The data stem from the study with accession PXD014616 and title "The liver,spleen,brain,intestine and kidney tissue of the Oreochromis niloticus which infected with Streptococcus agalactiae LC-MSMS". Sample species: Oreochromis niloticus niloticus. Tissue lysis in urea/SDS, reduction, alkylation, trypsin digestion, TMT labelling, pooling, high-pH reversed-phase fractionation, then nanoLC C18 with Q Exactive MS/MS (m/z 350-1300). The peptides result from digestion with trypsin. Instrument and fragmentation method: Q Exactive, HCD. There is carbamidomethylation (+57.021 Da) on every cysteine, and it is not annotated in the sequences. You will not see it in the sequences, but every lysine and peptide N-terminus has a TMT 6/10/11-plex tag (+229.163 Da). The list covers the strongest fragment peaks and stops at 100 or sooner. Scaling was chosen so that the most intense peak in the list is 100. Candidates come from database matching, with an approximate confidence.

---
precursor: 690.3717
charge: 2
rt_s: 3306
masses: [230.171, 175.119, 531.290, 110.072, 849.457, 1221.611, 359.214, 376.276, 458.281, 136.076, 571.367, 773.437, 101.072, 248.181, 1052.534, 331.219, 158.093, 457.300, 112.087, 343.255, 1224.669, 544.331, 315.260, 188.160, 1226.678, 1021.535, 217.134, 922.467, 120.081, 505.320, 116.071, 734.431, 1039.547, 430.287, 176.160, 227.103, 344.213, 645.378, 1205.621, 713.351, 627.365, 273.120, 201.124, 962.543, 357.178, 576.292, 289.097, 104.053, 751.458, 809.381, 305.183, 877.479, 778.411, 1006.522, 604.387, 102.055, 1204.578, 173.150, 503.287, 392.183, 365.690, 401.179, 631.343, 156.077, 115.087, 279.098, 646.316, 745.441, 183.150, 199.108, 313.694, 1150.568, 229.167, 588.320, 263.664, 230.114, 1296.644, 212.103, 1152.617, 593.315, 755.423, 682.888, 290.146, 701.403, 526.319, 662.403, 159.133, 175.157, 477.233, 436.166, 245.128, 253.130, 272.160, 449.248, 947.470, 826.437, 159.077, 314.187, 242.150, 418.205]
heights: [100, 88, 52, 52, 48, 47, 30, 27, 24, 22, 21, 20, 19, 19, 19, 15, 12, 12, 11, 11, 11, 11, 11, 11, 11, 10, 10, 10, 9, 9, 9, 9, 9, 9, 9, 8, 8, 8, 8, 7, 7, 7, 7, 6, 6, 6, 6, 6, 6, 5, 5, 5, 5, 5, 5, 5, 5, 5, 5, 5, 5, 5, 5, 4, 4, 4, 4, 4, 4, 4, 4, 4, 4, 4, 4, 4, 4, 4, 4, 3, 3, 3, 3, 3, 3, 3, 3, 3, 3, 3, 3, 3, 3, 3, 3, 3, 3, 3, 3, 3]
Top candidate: EVLYDLQDR 99%
Calculated mass: 1378.7295 Da | Mass error: -0.5 ppm | Share of listed intensity explained: 49% | From protein: Serine hydroxymethyltransferase (SHMT2, A0A669EGK7) | Residues: 312-320 | Taxon: Oreochromis niloticus | Measured neutral mass: 1378.729 Da | Residues the ladder does not order: none
Matched peaks: 230.171 is whole tag; 175.119 is y1; 531.290 is y4; 849.457 is b5; 359.214 is b1; 458.281 is b2; 136.076 is immonium Y; 571.367 is b3; 101.072 is immonium Q; 331.219 is a1; 158.093 is y1-NH3; 112.087 is immonium R-NH3; 1021.535 is y8; 922.467 is y7; 734.431 is b4; 430.287 is a2; 1205.621 is b8; 273.120 is y2-NH3; 962.543 is b6; 357.178 is int(DLQ); 809.381 is y6; 102.055 is immonium E; 392.183 is int(LYD); 401.179 is y3-NH3; 646.316 is y5; 290.146 is y2; 418.205 is y3
Probable second peptide in the scan: NISTQPFPELHCGALR (3+), giving 457.300 is b2; 544.331 is b3; 576.292 is y5; 645.378 is b4; 713.351 is y6; 773.437 is b5; 826.437 is y7; 1052.534 is y9